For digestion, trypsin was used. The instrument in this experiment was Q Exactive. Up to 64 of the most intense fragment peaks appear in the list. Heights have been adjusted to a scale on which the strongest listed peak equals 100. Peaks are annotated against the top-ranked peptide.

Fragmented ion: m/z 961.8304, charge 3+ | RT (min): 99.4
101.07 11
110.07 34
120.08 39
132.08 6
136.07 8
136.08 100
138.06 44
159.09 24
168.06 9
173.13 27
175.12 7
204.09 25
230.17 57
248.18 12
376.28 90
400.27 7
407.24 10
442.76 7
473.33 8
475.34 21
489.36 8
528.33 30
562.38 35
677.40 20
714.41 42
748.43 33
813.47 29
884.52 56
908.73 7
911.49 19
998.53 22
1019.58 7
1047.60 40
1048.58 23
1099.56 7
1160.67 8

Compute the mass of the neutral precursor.
2882.469 Da [(m/z − 1.00728) × 3].

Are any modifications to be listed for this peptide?
The answer is yes: a TMT 6/10/11-plex tag on the N-terminus and a TMT 6/10/11-plex tag on K22.

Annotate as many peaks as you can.
y1 = 376.28 | y2 = 475.34 | y3 = 562.38 | y4 = 677.40 | y5 = 748.43 | y6 = 911.49 | y7 = 998.53 | b2 = 400.27 | b3 = 528.33 | b4 = 714.41 | b5 = 813.47 | b6 = 884.52 | b7 = 1047.60 | b8 = 1160.67 | Q immonium = 101.07 | Y immonium = 136.08 | W immonium = 159.09 | tag ion = 230.17

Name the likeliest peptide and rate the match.
#1 [TMT6plex]-GLQWVAYIYDDGSSTSYADSVK[TMT6plex] - 90%

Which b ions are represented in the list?
b2, b3, b4, b5, b6, b7 and b8.

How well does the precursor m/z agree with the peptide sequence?
The error is +10.9 ppm, given a calculated m/z of 961.8199.